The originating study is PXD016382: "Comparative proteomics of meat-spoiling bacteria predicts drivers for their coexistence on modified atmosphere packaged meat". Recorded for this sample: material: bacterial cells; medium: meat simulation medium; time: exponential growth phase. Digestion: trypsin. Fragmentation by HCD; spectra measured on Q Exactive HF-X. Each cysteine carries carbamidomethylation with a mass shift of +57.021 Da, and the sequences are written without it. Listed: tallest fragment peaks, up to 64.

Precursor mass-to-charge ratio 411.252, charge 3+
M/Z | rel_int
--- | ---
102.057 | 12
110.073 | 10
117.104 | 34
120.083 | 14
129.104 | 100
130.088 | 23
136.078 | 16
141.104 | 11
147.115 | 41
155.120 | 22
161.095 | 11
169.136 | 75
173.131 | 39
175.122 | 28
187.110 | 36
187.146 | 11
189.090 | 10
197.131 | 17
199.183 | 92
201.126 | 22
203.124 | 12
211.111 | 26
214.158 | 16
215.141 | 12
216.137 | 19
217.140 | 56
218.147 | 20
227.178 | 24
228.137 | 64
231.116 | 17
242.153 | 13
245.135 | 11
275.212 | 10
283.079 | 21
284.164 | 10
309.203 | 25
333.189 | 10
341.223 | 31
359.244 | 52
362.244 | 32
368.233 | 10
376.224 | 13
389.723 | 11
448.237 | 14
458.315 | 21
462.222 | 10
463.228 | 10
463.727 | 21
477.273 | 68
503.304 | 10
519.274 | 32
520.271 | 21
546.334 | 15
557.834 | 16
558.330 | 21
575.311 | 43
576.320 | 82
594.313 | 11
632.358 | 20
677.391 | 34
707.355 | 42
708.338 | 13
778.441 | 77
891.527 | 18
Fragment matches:
  129.104 y1-H2O
  130.088 y1-NH3
  147.115 y1
  211.111 b2-NH3
  228.137 b2
  275.212 y2
  341.223 b3
  362.244 y3
  389.723 y7(2+)
  477.273 y4
  557.834 y10-H2O(2+)
  558.330 y5-H2O
  677.391 y6
  778.441 y7
  891.527 y8
ID: VQLITTVDSKK - firm
Elemental formula: C54H98N14O18
Calculated monoisotopic mass: 1230.7184 Da
Bond coverage: 8 of 10
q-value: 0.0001
Organism: Carnobacterium divergens
Precursor neutral mass: 1230.734 Da